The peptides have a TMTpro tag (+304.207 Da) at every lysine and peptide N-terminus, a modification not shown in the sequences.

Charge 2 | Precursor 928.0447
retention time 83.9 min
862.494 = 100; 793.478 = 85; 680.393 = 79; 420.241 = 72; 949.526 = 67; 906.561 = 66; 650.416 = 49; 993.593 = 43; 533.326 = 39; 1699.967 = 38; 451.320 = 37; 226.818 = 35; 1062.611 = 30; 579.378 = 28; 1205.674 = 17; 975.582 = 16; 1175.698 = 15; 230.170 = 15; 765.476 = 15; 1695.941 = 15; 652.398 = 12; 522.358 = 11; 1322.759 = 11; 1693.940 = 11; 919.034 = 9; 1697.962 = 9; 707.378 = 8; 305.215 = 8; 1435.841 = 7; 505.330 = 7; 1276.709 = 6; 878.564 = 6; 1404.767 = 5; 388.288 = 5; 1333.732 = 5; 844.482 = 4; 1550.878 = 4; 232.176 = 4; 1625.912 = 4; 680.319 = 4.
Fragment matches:
m/z 451.320: y(1)+
m/z 522.358: y(2)+
m/z 579.378: y(3)+
m/z 650.416: y(4)+
m/z 862.494: y(6)+
m/z 949.526: y(7)+
m/z 1062.611: y(8)+
m/z 1175.698: y(9)+
m/z 1322.759: y(10)+
m/z 1435.841: y(11)+
m/z 420.241: b(1)+
m/z 533.326: b(2)+
m/z 680.393: b(3)+
m/z 793.478: b(4)+
m/z 906.561: b(5)+
m/z 993.593: b(6)+
m/z 1205.674: b(8)+
m/z 1276.709: b(9)+
m/z 1333.732: b(10)+
m/z 1404.767: b(11)+
m/z 844.482: y(6)-H2O+
m/z 975.582: b(6)-H2O+
m/z 505.330: a(2)+
m/z 652.398: a(3)+
m/z 878.564: a(5)+
m/z 919.034: p-H2O++
m/z 305.215: whole tag
Call: DIFLLSPDAGAK (probable, 90%)
Modified residues: only the fixed ones
Elemental formula: C73[13C]14H141N15[15N]4O24
Mass error: +0.0 ppm

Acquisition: Digest: trypsin. Instrument of acquisition: Orbitrap Fusion Lumos.